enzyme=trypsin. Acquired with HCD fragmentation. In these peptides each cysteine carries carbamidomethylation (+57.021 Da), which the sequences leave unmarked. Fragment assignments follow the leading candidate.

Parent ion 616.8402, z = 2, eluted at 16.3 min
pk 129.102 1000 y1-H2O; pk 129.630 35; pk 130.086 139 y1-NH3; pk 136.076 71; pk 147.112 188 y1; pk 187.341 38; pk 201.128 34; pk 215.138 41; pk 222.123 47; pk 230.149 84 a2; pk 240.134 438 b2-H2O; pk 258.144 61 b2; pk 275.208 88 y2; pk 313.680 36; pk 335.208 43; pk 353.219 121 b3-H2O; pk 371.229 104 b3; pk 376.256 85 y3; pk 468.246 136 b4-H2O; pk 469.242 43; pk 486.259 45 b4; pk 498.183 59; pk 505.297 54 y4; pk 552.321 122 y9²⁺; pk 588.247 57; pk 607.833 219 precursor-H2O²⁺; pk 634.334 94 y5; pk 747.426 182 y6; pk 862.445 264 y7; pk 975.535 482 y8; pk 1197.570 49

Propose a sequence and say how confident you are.
EKLDIEETKK
Confidence: confident

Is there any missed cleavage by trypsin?
2 missed, following K2 and K9.

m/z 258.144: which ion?
At m/z 258.144 the ion is b2, which denotes the first 2 residues (EK), charge 1+.

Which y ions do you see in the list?
y1, y2, y3, y4, y5, y6, y7, y8 and y9.

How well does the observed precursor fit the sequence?
Referenced to the computed m/z of 616.8403, the error is -0.1 ppm.